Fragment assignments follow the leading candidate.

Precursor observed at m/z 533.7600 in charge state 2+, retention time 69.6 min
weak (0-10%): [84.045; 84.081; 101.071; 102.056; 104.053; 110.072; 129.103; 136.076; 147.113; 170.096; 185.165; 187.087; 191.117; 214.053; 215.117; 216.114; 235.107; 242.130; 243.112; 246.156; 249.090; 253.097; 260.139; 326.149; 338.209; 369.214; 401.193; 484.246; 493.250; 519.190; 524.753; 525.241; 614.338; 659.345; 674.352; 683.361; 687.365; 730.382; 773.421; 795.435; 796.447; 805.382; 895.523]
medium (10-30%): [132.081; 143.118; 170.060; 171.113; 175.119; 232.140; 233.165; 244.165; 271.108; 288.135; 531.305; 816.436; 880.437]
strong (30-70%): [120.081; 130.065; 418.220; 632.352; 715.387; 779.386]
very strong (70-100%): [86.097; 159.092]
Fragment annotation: y1 = 175.119, y2 = 232.140, y3 = 418.220, y4 = 531.305, y5 = 632.352, y6 = 779.386, y7 = 880.437, b2 = 288.135, y2-17 = 215.117, y3-17 = 401.193, y5-18 = 614.338, y6-64 = 715.387, y7-64 = 816.436, a2 = 260.139, precursor-18^2 = 524.753, int(TM(+15.99)) = 249.090, L/I immonium = 86.097, M immonium = 104.053, W immonium = 159.092
Likeliest peptide: WTM(+15.99)TIWGR
How sure: very high
Other candidates: nothing close
Formula: C49H71N13O12S | Monoisotopic mass: 1065.5066 Da | Mass error: -1.1 ppm | Bonds covered: 7 of 7 | Neutral mass: 1065.505 Da | Order taken from the database: none

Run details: The biological material was derived from Methylocystis hydrogenophila. Sample conditions: strain: SC2; material: cells. Protease: trypsin. Instrument = Q Exactive.